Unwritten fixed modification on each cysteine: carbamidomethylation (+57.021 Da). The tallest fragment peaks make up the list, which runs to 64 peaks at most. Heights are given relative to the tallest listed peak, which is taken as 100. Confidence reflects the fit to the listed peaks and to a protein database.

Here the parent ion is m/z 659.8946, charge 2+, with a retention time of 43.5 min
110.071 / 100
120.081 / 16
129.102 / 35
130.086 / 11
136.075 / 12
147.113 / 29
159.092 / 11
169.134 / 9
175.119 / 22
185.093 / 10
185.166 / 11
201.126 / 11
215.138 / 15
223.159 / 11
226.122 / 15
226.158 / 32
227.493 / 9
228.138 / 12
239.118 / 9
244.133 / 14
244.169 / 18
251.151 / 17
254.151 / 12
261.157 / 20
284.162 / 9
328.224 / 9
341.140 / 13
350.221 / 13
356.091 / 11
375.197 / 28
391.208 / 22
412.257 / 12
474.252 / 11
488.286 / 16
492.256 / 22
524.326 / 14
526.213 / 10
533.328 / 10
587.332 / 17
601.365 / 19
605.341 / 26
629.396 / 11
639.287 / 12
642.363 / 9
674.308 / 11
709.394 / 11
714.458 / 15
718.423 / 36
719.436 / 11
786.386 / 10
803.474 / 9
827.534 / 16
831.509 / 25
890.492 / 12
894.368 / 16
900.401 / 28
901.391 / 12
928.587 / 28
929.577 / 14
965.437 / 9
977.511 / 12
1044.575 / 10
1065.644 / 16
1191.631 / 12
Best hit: [+26.0157]-NLHTLILINNK
Probability: 90%
PTMs: an acetaldehyde adduct on the N-terminus
Share of listed intensity explained: 58%
Source protein: Decorin (DCN, P21793)
Position in protein: 107-117
Precursor neutral mass: 1317.775 Da
Order not fixed by the main ion series: N1-L2
What each peak is:
| m/z | ion |
|---|---|
| 147.113 | y1 |
| 261.157 | y2 |
| 375.197 | y3 |
| 488.286 | y4 |
| 601.365 | y5 |
| 714.458 | y6 |
| 827.534 | y7 |
| 928.587 | y8 |
| 1065.644 | y9 |
| 533.328 | y9 2+ |
| 254.151 | b2 |
| 391.208 | b3 |
| 492.256 | b4 |
| 605.341 | b5 |
| 718.423 | b6 |
| 831.509 | b7 |
| 129.102 | y1-H2O |
| 130.086 | y1-NH3 |
| 244.133 | y2-NH3 |
| 524.326 | y9-H2O 2+ |
| 474.252 | b4-H2O |
| 587.332 | b5-H2O |
| 226.158 | a2 |
| 215.138 | int. TL |
| 251.151 | int. LH |
| 328.224 | int. TLI |
| 110.071 | imm H |

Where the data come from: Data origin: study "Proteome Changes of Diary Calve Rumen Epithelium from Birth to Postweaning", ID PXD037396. The material is from Bos taurus. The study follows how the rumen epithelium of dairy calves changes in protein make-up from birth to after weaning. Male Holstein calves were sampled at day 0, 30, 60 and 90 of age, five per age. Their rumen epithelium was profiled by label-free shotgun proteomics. Sample details: strain: Holstein; material: rumen epithelium. Proteins were proteolysed with trypsin. Instrument used: Q Exactive HF. Fragmentation used: HCD.